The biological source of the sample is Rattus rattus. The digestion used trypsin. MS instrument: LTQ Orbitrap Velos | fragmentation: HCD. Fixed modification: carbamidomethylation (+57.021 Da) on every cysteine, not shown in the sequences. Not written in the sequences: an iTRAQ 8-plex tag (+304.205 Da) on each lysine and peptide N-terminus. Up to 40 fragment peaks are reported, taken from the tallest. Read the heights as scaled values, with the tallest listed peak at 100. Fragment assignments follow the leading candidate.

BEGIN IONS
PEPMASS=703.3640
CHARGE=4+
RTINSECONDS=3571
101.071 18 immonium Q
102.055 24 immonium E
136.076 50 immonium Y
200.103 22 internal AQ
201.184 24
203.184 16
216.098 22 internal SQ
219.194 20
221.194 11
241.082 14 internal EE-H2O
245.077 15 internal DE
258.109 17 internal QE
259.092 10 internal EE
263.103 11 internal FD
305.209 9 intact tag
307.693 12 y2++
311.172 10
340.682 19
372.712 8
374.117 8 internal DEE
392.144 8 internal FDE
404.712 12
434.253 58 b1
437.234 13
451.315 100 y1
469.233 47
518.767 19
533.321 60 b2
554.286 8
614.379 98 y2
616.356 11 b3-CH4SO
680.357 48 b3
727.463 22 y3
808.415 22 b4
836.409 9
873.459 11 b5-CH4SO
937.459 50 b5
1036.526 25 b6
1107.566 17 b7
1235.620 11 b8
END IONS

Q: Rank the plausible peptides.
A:
* EVM(ox)QEVAQLSQFDEELYK 0.99

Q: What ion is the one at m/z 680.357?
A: Ion b3 is the peak at m/z 680.357: the first 3 residues (EVM), charge 1+.